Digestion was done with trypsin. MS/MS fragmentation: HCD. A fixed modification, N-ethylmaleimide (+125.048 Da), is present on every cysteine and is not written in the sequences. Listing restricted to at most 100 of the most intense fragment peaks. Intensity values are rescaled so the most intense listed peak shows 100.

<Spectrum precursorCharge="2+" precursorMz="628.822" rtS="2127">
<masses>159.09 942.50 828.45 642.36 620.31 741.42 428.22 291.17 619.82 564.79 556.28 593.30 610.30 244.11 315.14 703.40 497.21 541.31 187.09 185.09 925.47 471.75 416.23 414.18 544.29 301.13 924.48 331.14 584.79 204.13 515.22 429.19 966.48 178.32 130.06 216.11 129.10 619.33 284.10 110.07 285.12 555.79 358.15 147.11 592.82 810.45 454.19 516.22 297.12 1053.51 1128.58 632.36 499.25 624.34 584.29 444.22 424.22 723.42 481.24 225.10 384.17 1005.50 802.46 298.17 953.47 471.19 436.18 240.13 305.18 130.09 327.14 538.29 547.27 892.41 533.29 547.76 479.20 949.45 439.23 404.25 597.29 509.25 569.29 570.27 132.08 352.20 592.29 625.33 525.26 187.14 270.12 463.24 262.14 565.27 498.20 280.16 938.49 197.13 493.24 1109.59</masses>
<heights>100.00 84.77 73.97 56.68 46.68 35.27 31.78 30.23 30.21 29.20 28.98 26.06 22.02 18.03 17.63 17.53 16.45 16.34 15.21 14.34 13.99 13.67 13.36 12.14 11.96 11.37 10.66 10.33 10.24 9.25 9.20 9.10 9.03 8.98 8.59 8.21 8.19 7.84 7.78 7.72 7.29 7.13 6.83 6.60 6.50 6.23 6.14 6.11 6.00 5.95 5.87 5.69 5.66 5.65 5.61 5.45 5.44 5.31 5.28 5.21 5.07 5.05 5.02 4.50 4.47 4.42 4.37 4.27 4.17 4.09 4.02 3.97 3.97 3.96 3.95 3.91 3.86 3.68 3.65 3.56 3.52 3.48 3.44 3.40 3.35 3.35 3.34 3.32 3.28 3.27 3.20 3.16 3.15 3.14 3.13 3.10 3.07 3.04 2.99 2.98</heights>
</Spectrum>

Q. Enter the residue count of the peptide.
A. It has 12 residues.

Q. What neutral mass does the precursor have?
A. Multiplying (m/z − 1.00728) by 2 gives a neutral mass of 1255.629 Da.

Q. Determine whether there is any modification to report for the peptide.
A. None to report.

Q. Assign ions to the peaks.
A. y1 +K at 147.11 | y2 +G at 204.13 | y3 +S at 291.17 | y4 +H at 428.22 | y5 +L at 541.31 | y6 +T at 642.36 | y7 +V at 741.42 | y8 +S at 828.45 | y9 +N at 942.50 | y9^2 at 471.75 | y10 +W at 1128.58 | y10^2 at 564.79 | y11^2 +G at 593.30 | b3 +AGW at 315.14 | b4 +N at 429.19 | b5 +S at 516.22 | b9 at 966.48 | b10 +S at 1053.51 | y1-18 at 129.10 | y1-17 at 130.09 | y6-18 at 624.34 | y6-17 at 625.33 | y7-18 at 723.42 | y8-18 at 810.45 | y9-18 at 924.48 | y9-17 at 925.47 | y9-17^2 at 463.24 | y10-18^2 at 555.79 | y10-17^2 at 556.28 | y11-18^2 at 584.29 | y11-17^2 at 584.79 | b5-18 at 498.20 | b9-17 at 949.45 | a9 at 938.49 | p-18^2 at 619.82 | p-17^2 at 620.31 | int GW-28 at 216.11 | int HS at 225.10 | int GW at 244.11 | int WN at 301.13 | int TLH at 352.20 | int GWN at 358.15 | int TLHS at 439.23 | Imm-H at 110.07 | Imm-W at 159.09

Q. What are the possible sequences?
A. AGWNSVTLHSGK (confidence 99%)

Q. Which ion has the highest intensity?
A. Ion: Imm-W. m/z: 159.09. Corresponds to the immonium ion of tryptophan.

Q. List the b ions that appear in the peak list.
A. b3, b4, b5, b9 and b10.

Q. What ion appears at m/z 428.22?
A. That's y4 at m/z 428.22, in other words the last 4 residues (HSGK), charge 1+.

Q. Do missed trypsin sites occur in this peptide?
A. Missed sites: 0.